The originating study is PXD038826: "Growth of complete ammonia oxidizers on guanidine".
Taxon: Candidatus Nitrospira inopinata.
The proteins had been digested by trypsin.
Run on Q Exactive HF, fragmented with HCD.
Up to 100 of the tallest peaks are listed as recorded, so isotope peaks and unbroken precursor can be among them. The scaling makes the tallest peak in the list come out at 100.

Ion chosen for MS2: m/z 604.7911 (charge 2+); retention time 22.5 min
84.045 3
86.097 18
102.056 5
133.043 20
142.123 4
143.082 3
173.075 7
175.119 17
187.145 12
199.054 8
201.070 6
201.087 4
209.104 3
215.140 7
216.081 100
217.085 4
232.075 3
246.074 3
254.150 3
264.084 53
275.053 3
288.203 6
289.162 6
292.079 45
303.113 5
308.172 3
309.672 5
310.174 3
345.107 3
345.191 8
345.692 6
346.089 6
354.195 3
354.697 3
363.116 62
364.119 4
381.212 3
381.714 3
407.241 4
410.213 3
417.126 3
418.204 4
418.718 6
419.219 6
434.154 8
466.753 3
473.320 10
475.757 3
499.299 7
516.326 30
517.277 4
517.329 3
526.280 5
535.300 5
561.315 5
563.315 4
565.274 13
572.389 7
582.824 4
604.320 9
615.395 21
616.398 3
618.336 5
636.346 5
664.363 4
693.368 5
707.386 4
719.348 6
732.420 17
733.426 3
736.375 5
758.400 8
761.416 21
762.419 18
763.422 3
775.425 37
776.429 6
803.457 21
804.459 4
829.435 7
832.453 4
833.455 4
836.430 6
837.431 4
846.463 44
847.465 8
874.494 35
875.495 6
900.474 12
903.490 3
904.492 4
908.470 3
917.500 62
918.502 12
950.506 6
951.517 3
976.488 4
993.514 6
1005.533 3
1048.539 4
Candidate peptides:
1. C[Carbamidomethyl]MAAC[Carbamidomethyl]VGK[Carbamyl]IR (confidence 0.90)
Chemical formula: C47H85N17O14S3 | Mass error: +4.3 ppm | Matched intensity: 49% | Backbone bonds with an ion: 8 of 9 | Source protein: Nitrate oxidoreductase, beta subunit (nxrB, A0A0S4KR75) | Taxon: Candidatus Nitrospira | Neutral mass: 1207.568 Da | Order not fixed by the main ion series: G7-K8
Annotation: 86.10 -> imm L/I; 133.04 -> a1; 143.08 -> AA internal; 175.12 -> y1; 232.08 -> AC[Carbamidomethyl] internal; 264.08 -> a2; 288.20 -> y2; 292.08 -> b2; 303.11 -> AAC[Carbamidomethyl] internal; 345.11 -> b3-18; 363.12 -> b3; 364.12 -> b3+i; 434.15 -> b4; 499.30 -> y4-17; 516.33 -> y4; 517.33 -> y4+i; 615.40 -> y5; 616.40 -> y5+i; 758.40 -> y6-17; 775.43 -> y6; 776.43 -> y6+i; 829.44 -> y7-17; 846.46 -> y7; 847.47 -> y7+i; 900.47 -> y8-17; 917.50 -> y8; 918.50 -> y8+i; 1048.54 -> y9